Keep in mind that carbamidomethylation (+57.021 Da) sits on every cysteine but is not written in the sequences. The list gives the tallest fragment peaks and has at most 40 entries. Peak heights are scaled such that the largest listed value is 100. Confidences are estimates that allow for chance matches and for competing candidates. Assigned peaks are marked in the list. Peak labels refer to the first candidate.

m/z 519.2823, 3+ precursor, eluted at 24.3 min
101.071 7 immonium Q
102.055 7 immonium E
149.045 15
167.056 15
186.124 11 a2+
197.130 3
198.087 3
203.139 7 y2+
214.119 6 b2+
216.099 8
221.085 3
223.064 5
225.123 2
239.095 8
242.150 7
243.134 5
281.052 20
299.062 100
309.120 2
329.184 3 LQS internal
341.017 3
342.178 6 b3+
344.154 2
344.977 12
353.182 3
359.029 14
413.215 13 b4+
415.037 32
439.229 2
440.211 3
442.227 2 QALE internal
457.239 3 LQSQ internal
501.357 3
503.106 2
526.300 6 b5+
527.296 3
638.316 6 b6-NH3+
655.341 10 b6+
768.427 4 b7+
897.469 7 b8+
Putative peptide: NVQALEIELQSQLA (99%)
Intensity explained: 26%; Backbone bonds with an ion: 8 of 13; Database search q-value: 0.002; Protein: Keratin, type I cytoskeletal 10 (KRT10, P13645); Position in protein: 371-384; Peptide ends: one end was not made by the enzyme; Stretches of unproven order: N1-V2, L9-Q12, L13-A14

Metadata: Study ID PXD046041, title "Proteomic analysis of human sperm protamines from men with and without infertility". The biological source of the sample is Homo sapiens. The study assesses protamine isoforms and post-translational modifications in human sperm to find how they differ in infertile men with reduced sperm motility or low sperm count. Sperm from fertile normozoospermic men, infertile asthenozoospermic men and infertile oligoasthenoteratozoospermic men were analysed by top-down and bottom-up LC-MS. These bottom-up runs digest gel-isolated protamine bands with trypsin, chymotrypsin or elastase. Sample details: material: sperm; extract: acid-extracted protamines, gel bands of protamine 1 and 2. The digesting enzyme was trypsin. Measured on Orbitrap Fusion Lumos.